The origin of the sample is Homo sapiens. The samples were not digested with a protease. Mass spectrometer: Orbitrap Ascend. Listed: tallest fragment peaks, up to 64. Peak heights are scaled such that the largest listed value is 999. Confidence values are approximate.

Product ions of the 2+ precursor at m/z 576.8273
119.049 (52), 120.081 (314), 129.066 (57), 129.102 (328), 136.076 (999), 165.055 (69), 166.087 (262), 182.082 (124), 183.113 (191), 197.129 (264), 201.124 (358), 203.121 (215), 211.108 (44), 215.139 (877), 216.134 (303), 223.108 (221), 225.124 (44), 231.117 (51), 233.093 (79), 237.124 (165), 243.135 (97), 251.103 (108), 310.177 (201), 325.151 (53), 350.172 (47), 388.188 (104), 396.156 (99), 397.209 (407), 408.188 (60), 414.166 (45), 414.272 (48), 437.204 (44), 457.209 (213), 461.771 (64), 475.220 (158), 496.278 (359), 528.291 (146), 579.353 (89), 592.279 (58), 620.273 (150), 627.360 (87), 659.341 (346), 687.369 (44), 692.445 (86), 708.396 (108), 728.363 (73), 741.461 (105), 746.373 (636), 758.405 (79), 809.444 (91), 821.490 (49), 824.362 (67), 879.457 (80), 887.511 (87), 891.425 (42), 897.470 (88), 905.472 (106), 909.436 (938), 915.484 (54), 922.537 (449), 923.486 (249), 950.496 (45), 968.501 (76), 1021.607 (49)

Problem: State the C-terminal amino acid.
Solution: Tyrosine [Y].

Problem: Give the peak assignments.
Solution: 136.076 = immonium Y | 182.082 = y1+ | 203.121 = a2+ | 231.117 = b2+ | 310.177 = y2+ | 461.771 = y7++ | 692.445 = y5+ | 821.490 = y6+ | 922.537 = y7+ | 1021.607 = y8+

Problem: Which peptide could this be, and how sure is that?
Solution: MVTEIRLKY (confidence 0.99)
Probable second peptide in the scan: EVNTEKLTAF, 2+, precursor 576.30. Ions: 166.087 = y1+ | 237.124 = y2+ | 579.353 = y5+ | 708.396 = y6+ | 809.444 = y7+ | 915.484 = b8+ | 923.486 = y8+